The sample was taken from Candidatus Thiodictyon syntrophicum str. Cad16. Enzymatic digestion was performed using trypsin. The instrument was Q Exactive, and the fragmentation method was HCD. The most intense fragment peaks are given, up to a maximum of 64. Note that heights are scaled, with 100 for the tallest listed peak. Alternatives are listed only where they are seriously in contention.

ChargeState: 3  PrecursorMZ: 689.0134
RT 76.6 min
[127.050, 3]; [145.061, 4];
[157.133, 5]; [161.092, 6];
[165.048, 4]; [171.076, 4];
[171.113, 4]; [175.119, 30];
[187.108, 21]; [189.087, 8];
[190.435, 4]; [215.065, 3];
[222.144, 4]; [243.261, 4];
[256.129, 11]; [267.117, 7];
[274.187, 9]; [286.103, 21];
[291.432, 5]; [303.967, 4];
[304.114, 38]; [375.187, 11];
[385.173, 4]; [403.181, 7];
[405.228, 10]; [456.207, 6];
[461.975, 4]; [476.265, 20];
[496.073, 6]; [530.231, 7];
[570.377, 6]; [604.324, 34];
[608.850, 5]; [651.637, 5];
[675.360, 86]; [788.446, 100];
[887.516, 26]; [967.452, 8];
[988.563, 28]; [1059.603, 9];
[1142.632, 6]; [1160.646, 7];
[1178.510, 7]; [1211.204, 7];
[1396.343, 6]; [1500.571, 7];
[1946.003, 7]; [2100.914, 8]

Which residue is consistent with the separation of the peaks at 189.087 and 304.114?
That is a gap of 115.027, so it matches aspartate (D) (residue mass 115.027).

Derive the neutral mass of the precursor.
2064.018 Da, which is the difference m/z − 1.00728 multiplied by 3.

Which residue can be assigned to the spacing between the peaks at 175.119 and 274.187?
Spacing 99.068 -> valine (V), residue mass 99.068.

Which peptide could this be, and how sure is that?
TSDVAGDGTTTATVLAQAMVR (confidence 99%)

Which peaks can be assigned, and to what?
788.45 → y7
675.36 → y6
304.11 → b3
604.32 → y5
175.12 → y1
988.56 → y9
887.52 → y8
286.10 → b3-H2O
476.27 → y4
375.19 → a4
405.23 → y3
1059.60 → y10
274.19 → y2
189.09 → b2
403.18 → b4
1160.65 → y11
1178.51 → b13
1142.63 → y11-H2O
161.09 → a2
456.21 → b5-H2O
385.17 → b4-H2O
171.08 → b2-H2O
171.11 → int VA

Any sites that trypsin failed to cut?
Missed cleavages: none.